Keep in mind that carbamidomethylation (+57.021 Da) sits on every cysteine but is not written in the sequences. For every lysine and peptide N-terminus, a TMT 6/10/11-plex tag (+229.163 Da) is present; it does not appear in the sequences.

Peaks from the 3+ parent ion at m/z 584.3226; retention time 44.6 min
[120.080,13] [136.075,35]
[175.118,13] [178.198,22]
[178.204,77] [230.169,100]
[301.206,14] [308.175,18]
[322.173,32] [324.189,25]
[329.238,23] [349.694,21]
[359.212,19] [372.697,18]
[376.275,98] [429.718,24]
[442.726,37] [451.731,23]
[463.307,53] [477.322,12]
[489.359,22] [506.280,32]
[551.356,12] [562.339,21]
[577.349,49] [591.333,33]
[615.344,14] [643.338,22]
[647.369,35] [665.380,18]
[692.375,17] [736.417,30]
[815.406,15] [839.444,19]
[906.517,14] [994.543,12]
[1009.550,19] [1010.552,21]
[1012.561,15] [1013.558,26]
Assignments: y1 (376.28); y2 (463.31); y3 (665.38); y4 (736.42); y6 (906.52); b1 (359.21); b2 (506.28); b3 (643.34); b3^2 (322.17); b4^2 (372.70); b6^2 (451.73); y3-H2O (647.37); y3-H2O^2 (324.19); b6-H2O^2 (442.73); a3 (615.34); imm(F) (120.08); whole tag (230.17)
Sequence: EFHTTGLAW(+15.99)SK (90%)
Chemical formula: C75[13C]8H125N17[15N]2O22
Monoisotopic mass: 1749.9456 Da
Precursor mass error: +0.2 ppm
Backbone bonds with an ion: 10 of 10
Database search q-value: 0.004
Neutral mass: 1749.946 Da

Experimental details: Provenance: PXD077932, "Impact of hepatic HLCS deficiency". Organism: Mus musculus. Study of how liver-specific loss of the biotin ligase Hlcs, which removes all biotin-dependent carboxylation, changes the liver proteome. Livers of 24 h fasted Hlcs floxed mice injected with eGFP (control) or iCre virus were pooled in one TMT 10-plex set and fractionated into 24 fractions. Recorded for this sample: run type: fraction series; material: liver; genotype: Hlcs floxed; time: 24 h fasted; tmt mix: eGFP-injected control and iCre-injected Hlcs liver knockout; fraction: 6. Proteins were cut into peptides with trypsin. MS instrument: Orbitrap Fusion Lumos | fragmentation: HCD.